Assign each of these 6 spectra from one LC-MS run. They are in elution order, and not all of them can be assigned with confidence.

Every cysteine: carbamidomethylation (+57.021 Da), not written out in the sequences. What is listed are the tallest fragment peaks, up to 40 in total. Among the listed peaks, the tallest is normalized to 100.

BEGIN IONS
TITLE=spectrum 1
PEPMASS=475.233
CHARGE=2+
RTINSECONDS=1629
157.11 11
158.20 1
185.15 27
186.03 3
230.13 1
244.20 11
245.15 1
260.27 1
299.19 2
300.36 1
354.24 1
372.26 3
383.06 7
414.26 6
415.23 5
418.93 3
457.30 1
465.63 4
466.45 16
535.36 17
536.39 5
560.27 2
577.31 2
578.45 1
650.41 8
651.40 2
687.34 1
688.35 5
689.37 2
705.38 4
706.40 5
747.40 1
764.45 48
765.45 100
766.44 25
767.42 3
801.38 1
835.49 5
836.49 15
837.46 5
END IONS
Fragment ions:
y2 244.20
y3 372.26
y4 535.36
y5 650.41
y6 765.45
y7 836.49
y7 2+ 418.93
b2 185.15
b4 415.23
b6 706.40
y6-H2O 747.40
b5-H2O 560.27
b6-H2O 688.35
a2 157.11
parent-H2O 2+ 466.45
y4 isotope 536.39
y5 isotope 651.40
y6 isotope 766.44
y7 isotope 837.46
Likeliest peptide: LAN(deam)DYQPK (fairly high)
Bond coverage: 6 of 7; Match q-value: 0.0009

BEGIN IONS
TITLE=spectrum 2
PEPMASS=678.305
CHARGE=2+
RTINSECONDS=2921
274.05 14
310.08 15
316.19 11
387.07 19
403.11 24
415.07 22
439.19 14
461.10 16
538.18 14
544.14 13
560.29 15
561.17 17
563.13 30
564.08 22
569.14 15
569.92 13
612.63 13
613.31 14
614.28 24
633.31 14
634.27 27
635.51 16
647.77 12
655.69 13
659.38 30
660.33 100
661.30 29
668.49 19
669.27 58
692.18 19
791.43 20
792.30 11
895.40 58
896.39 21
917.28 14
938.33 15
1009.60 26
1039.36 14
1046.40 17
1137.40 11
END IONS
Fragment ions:
y5 563.13
y6 692.18
y8 938.33
y9 1039.36
y11 2+ 634.27
b3 316.19
Likeliest peptide: SEVTFVEDGDEK via the M+1 peak (high)
Bond coverage: 5 of 11; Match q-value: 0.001

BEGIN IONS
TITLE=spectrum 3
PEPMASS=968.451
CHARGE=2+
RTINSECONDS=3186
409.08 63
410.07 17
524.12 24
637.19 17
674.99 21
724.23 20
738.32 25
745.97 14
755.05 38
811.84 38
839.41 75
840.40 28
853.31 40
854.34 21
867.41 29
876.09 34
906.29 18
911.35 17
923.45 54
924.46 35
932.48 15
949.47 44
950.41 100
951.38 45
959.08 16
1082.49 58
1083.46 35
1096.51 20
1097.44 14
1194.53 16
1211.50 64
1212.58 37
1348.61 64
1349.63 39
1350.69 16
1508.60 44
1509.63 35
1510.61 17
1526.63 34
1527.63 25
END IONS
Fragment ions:
y3 409.08
y4 524.12
y5 637.19
y6 738.32
y7 839.41
y9 1082.49
y10 1211.50
y11 1348.61
y11 2+ 674.99
y12 1508.60
y12 2+ 755.05
y13 2+ 811.84
y14 2+ 876.09
y15 2+ 911.35
b6 724.23
b7 853.31
b9 1096.51
b13 1526.63
y10-NH3 1194.53
y12-H2O 2+ 745.97
parent-H2O 2+ 959.08
y3 isotope 410.07
y7 isotope 840.40
b7 isotope 854.34
y9 isotope 1083.46
b9 isotope 1097.44
y10 isotope 1212.58
y11 isotope 1349.63
y12 isotope 1509.63
b13 isotope 1527.63
Likeliest peptide: IAEICHENETTLDYAR via the M+1 peak (high)
Bond coverage: 12 of 15; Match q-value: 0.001

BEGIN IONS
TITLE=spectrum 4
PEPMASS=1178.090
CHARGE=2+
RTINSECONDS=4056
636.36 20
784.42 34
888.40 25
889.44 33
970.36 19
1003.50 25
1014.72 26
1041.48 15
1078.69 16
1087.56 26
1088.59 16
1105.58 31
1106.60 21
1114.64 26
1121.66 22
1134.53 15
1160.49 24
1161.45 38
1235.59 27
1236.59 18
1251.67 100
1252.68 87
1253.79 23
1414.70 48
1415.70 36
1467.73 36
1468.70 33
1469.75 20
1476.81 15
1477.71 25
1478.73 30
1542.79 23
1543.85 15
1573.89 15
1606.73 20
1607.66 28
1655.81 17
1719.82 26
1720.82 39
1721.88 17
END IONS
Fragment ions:
y8 888.40
y9 1003.50
y10 1134.53
y11 1235.59
y14 1477.71
y15 1606.73
y16 1719.82
b7 636.36
b15 1467.73
y11 isotope 1236.59
b15 isotope 1468.70
Likeliest peptide: SIGAHAVIEGGQTMN(deam)PSTEDIVK (low)

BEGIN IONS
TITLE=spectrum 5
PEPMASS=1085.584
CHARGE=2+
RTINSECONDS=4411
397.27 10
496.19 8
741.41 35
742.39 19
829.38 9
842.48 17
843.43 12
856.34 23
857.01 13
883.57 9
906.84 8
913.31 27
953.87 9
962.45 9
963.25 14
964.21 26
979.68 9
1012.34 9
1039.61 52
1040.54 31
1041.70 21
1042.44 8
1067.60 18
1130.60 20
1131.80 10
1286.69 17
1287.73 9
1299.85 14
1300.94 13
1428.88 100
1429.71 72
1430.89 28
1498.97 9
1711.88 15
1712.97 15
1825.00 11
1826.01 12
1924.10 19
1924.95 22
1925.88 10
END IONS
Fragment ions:
y7 741.41
y10 1130.60
y11 1286.69
y13 1498.97
y15 2+ 842.48
y17 2+ 964.21
b8 883.57
b9 1039.61
b11 1299.85
b12 1428.88
b15 1711.88
b16 1825.00
b16 2+ 913.31
b17 1924.10
b17 2+ 962.45
b18 2+ 1012.34
y7 isotope 742.39
b9 isotope 1040.54
y11 isotope 1287.73
b11 isotope 1300.94
b12 isotope 1429.71
b15 isotope 1712.97
b16 isotope 1826.01
b17 isotope 1924.95
Likeliest peptide: IENEGQIVRPYEPGEIVVK via the M+1 peak (high)
Bond coverage: 11 of 18; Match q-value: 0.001

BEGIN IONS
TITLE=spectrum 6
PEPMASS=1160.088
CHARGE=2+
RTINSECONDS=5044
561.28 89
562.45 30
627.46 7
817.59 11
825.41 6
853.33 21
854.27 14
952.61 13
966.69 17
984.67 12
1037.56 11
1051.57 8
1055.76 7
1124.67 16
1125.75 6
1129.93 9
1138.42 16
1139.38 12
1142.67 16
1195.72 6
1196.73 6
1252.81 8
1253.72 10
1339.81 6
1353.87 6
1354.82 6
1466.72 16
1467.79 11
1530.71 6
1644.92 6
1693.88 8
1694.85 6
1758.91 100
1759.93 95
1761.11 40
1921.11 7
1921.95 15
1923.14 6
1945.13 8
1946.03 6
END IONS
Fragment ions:
y5 561.28
y8 952.61
y12 1252.81
y13 1353.87
y14 1466.72
y18 1921.11
b5 627.46
b7 853.33
b8 966.69
b14 1530.71
b16 1758.91
b18 1945.13
a7 825.41
a13 1339.81
y10 or b10 1124.67
y5 isotope 562.45
b7 isotope 854.27
y13 isotope 1354.82
y14 isotope 1467.79
b16 isotope 1759.93
b18 isotope 1946.03
Likeliest peptide: LREPMPELTGATAYLN(deam)GEVTR (high)
Bond coverage: 9 of 20; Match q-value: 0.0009

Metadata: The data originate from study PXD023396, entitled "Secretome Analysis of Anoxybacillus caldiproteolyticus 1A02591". The sample under study is from Thermaerobacillus caldiproteolyticus. Secreted proteases of a thermophilic deep-sea hydrothermal vent bacterium were surveyed to understand its role in organic nitrogen degradation. The strain was grown in casein medium and the culture supernatant proteome was analysed in a single run. Sample conditions: strain: 1A02591; material: culture supernatant (secretome); medium: casein medium (0.3% casein, 0.2% yeast extract, artificial seawater, pH 7.5); time: 12 h growth at 55°C; extract: TCA/acetone precipitated proteins, trypsin digest; genome: JAEILW000000000. The protease used was trypsin. Acquired on LTQ Orbitrap Elite with CID. Fragment masses are of low resolution, good to about 0.5 m/z.